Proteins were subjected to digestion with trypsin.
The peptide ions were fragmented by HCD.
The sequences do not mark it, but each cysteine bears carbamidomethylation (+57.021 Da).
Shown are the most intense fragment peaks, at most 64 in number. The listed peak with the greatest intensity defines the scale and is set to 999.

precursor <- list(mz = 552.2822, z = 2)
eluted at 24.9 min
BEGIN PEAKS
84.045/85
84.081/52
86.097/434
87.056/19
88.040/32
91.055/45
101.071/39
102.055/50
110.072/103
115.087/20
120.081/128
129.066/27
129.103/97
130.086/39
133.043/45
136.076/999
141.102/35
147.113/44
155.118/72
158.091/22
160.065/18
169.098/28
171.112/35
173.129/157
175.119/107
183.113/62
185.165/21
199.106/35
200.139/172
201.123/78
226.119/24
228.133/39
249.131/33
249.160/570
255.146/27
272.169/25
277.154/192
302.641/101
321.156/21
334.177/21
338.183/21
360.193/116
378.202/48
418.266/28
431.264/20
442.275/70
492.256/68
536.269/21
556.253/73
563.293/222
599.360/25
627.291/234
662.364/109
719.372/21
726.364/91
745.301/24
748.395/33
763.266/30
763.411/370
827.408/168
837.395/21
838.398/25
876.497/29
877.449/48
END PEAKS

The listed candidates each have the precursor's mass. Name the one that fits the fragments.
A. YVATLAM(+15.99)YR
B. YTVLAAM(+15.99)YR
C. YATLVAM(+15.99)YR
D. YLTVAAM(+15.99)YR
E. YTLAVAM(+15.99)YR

Answer: D
Match counts for b and y ions: 4 for A, 4 for B, 3 for C, 8 for D and 5 for E.

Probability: 99%
Fragment annotation:
- 136.08: Y immonium
- 249.16: a2
- 86.10: L/I immonium
- 763.41: y7-CH4SO
- 627.29: y5
- 563.29: y5-CH4SO
- 277.15: b2
- 827.41: y7
- 173.13: int(TV-CO)
- 360.19: b3-H2O
- 662.36: y6-CH4SO
- 175.12: y1
- 726.36: y6
- 201.12: int(TV)
- 556.25: y4
- 492.26: y4-CH4SO
- 183.11: int(TV-H2O)
- 378.20: b3
- 171.11: int(VA)
- 876.50: y8-CH4SO
- 158.09: y1-NH3
- 321.16: y2-NH3
- 338.18: y2